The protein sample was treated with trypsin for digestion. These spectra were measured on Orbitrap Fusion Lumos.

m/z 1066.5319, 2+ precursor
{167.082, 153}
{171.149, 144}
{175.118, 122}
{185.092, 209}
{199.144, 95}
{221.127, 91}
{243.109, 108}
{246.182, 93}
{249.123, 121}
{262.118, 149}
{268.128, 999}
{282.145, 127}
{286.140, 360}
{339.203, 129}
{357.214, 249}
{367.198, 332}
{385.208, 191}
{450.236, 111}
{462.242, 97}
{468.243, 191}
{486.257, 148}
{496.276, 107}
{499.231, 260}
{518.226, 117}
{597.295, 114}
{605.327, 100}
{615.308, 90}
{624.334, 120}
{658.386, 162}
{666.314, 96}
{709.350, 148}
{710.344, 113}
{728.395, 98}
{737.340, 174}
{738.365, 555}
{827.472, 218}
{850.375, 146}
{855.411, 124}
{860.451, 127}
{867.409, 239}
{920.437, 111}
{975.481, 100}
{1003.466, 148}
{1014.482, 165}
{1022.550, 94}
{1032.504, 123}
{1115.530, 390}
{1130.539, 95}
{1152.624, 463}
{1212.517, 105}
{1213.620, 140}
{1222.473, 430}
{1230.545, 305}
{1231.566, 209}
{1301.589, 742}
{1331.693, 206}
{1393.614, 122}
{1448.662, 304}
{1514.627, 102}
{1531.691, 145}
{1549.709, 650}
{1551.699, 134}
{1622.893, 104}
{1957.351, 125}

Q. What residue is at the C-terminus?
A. Lysine, symbol K.

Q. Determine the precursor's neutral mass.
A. A neutral mass of 2131.049 Da follows from (m/z − 1.00728) × 2.

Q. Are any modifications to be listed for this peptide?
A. The answer is no.

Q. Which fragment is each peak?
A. 246.18 (y2+ +VK) | 496.28 (y4+ +SY) | 624.33 (y5+ +Q) | 738.37 (y6+ +N) | 867.41 (y7+ +E) | 1014.48 (y8+ +F) | 1115.53 (y9+ +T) | 1230.55 (y10+ +D) | 1301.59 (y11+ +A) | 1448.66 (y12+ +F) | 1549.71 (y13+ +T) | 199.14 (b2+ +VV) | 850.38 (y7-NH3+) | 1531.69 (y13-H2O+) | 171.15 (a2+) | 268.13 (internal-PST-H2O) | 286.14 (internal-PST) | 385.21 (internal-VPST) | 486.26 (internal-PSTVT)

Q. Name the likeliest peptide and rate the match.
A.
1) VVPSTVTFADTFENQSYVK (99%)

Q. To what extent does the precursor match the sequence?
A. A theoretical m/z of 1066.5310 puts the error at +0.9 ppm.

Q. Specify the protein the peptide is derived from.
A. Abnormal spindle-like microcephaly-associated protein ASH domain-containing protein (g.11495, A0A1B6FNJ3, Cuerna arida), residues 90 to 108.

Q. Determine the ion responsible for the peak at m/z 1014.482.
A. Ion: y8+. m/z: 1014.482. Corresponds to the last 8 residues (FENQSYVK), charge 1+.